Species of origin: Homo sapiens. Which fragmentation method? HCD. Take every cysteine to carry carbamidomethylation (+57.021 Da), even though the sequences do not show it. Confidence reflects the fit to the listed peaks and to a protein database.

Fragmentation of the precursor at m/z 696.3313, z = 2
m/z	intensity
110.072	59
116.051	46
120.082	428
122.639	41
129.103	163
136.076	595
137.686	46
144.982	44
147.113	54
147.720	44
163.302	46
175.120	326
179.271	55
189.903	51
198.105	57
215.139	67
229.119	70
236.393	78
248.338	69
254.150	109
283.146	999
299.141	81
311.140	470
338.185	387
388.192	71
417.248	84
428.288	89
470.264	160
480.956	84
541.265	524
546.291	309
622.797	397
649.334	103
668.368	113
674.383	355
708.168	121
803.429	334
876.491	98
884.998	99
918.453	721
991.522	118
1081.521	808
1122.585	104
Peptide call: FYYDEKEIER (prob. 0.99)
PTMs: none
Theoretical neutral mass: 1390.6405 Da
Precursor error: +5.4 ppm
Backbone bonds with an ion: 8 of 9
Precursor neutral mass: 1390.648 Da
Peak annotations: y1 at 175.120 | y3 at 417.248 | y4 at 546.291 | y5 at 674.383 | y6 at 803.429 | y7 at 918.453 | y8 at 1081.521 | y8^2+ at 541.265 | y9^2+ at 622.797 | b2 at 311.140 | a2 at 283.146 | Imm-F at 120.082 | Imm-Y at 136.076